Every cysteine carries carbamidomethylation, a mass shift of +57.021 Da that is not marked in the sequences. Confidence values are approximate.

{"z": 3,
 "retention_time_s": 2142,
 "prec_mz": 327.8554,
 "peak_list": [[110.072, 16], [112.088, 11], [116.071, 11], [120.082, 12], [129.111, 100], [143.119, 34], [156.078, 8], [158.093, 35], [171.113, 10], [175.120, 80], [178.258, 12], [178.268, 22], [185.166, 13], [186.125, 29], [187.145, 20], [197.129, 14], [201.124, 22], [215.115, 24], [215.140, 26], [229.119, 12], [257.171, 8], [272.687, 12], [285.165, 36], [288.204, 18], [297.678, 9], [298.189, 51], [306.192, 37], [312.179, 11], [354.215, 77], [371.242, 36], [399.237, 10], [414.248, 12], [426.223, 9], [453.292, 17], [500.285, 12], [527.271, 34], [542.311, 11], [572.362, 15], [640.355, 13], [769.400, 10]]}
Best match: IVEITNHR - 0.99
Mods: none
Elemental formula: C42H72N14O13
Error: +4.1 ppm
Explained intensity: 24%
Bonds covered: 6 of 7
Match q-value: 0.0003
Source protein: Thioredoxin reductase (RHE_PC00052, Q2K199)
Location: 195-202
Organism: Rhizobium etli
Interpreted peaks: 110.072 Imm-H, 112.088 Imm-R-NH3, 158.093 y1-NH3, 175.120 y1, 185.166 a2, 312.179 y2, 426.223 y3, 527.271 y4, 640.355 y5, 769.400 y6

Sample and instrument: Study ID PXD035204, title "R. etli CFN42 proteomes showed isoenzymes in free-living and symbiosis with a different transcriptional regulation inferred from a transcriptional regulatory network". Biological source: Rhizobium etli CFN 42. Experimental condition: strain: CFN42; material: bacteroids from root nodules; setting: symbiosis with Phaseolus vulgaris; time: 18 days post-inoculation. Proteins were proteolysed with trypsin. Measured on LTQ (HCD).